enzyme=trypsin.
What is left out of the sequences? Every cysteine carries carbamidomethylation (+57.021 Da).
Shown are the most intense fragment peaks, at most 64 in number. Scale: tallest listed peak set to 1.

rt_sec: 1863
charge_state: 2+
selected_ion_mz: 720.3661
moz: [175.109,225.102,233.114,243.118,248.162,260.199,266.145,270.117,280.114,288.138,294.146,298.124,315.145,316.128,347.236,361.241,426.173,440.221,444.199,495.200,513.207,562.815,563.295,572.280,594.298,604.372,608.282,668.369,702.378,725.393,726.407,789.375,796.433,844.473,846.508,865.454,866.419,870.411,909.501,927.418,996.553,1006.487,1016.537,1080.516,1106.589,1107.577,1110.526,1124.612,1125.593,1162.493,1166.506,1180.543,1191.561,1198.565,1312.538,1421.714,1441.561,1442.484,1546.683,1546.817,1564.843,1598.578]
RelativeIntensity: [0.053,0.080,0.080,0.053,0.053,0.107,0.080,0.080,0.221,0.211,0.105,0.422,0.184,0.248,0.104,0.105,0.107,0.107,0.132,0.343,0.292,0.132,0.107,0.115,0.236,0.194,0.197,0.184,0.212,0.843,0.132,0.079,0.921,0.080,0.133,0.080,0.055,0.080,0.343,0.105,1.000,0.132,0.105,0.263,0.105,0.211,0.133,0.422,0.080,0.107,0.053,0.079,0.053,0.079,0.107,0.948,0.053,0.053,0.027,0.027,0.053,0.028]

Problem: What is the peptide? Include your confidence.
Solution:
#1 EWQSLAGPHSSKL [very strong]

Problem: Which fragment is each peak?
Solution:
260.199 → y(2)
288.138 → a(2)
298.124 → b(2)-H2O
315.145 → int WQ
316.128 → b(2)
426.173 → b(3)-H2O
513.207 → b(4)-H2O
562.815 → y(11)^2
668.369 → y(6)
725.393 → y(7)
796.433 → y(8)
909.501 → y(9)
996.553 → y(10)
1006.487 → b(9)
1106.589 → y(11)-H2O
1107.577 → y(11)-NH3
1124.612 → y(11)
1180.543 → b(11)